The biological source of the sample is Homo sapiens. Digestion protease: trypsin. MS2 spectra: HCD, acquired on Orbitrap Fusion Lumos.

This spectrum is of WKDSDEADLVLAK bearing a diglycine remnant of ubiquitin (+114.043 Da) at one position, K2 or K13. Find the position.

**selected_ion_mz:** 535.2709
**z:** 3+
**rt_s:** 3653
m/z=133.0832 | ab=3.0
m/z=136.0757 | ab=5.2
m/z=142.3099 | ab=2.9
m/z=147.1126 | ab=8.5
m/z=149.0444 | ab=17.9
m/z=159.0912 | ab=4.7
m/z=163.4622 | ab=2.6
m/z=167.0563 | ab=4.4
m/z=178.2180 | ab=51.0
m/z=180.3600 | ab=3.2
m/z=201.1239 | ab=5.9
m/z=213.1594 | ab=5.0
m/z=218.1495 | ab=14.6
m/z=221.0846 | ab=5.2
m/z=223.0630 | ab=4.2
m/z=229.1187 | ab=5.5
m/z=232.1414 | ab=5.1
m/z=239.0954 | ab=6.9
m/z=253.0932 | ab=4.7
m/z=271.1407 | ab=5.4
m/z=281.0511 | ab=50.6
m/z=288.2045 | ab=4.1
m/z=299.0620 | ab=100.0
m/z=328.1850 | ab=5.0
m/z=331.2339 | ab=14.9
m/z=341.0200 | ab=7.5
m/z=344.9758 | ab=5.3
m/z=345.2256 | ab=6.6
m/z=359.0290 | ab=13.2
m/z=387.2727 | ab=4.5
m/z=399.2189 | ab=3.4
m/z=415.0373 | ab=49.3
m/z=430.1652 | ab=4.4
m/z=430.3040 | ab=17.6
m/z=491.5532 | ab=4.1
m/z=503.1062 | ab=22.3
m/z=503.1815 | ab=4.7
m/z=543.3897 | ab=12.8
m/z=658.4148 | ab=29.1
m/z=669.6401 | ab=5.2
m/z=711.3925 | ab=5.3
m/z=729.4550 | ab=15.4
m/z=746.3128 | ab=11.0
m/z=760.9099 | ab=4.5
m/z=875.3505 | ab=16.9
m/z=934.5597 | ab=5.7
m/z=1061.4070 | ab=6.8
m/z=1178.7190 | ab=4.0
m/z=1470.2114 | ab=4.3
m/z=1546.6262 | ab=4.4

Supporting ion data: y4 at 430.3040, y6 at 658.4148 and b6 at 875.3505. Fit: K2, not K13. K2 bears the modification, and the peptide is WK(+114.04)DSDEADLVLAK.

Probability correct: 0.99
Annotation: 147.1126 is y1; 159.0912 is imm W; 201.1239 is y2-NH3; 218.1495 is y2; 328.1850 is DLV internal; 331.2339 is y3; 430.3040 is y4; 543.3897 is y5; 658.4148 is y6; 729.4550 is y7; 746.3128 is b5; 875.3505 is b6; 1061.4070 is b8